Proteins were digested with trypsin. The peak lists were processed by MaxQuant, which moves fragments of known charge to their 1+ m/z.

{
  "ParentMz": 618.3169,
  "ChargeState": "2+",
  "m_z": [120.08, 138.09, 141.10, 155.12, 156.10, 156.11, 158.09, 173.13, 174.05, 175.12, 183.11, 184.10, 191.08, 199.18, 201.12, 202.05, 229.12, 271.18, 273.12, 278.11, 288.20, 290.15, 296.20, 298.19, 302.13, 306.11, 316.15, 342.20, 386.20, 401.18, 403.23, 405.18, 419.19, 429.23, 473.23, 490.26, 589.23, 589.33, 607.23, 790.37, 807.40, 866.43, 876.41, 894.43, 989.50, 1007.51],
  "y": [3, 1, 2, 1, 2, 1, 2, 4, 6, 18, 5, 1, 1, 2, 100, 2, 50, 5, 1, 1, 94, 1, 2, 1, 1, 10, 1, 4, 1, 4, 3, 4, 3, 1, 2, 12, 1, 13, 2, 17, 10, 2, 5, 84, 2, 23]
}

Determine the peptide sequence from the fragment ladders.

Taking the precursor at m/z 618.3169 with its charge of 2+, we get a neutral mass of 1234.619 Da.

The y-ion series, read from the C-terminus, with a start of 19.018 (water plus a proton):
y1 175.12: +156.10 = R
y2 288.20: +113.08 = L/I
y3 403.23: +115.03 = D
y4 490.26: +87.03 = S
y5 589.33: +99.07 = V
y ion 807.40: +218.07 = a gap (could be A + M(+15.99), or M + S, in either order)
y ion 894.43: +87.03 = S
y ion 1007.51: +113.08 = L/I
Difference between MH+ and the last y ion: 228.12 = a gap (could be D + L/I, or E + V, in either order)

With a proton (1.007) as the starting point, the b ladder from the N-terminus reads:
b2 229.12: +228.11 = a gap (could be D + L/I, or E + V, or M + P, in either order)
b3 342.20: +113.08 = L/I
b4 429.23: +87.03 = S

Combined: [228.11 Da]LS[218.07 Da]VSDLR. These steps give only the mass of each gap. L = Leu or Ile.

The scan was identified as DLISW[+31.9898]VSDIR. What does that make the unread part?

DL accounts for the 228.11 gap (calc. 228.111).
W[+31.9898] accounts for the 218.07 gap (calc. 218.069).
Its calculated mass is 1234.619 Da, and the precursor gives 1234.619.

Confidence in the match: high
Labelled peaks: 175.12 (y1) | 288.20 (y2) | 403.23 (y3) | 490.26 (y4) | 589.33 (y5) | 807.40 (y6) | 894.43 (y7) | 1007.51 (y8) | 229.12 (b2) | 342.20 (b3) | 429.23 (b4) | 158.09 (y1-17) | 271.18 (y2-17) | 386.20 (y3-17) | 473.23 (y4-17) | 790.37 (y6-17) | 876.41 (y7-18) | 989.50 (y8-18) | 201.12 (a2) | 278.11 (int SW[+31.9898]-28) | 302.13 (int VSD) | 306.11 (int SW[+31.9898]) | 316.15 (int SDI) | 401.18 (int ISW[+31.9898]-18) | 405.18 (int SW[+31.9898]V) | 419.19 (int ISW[+31.9898])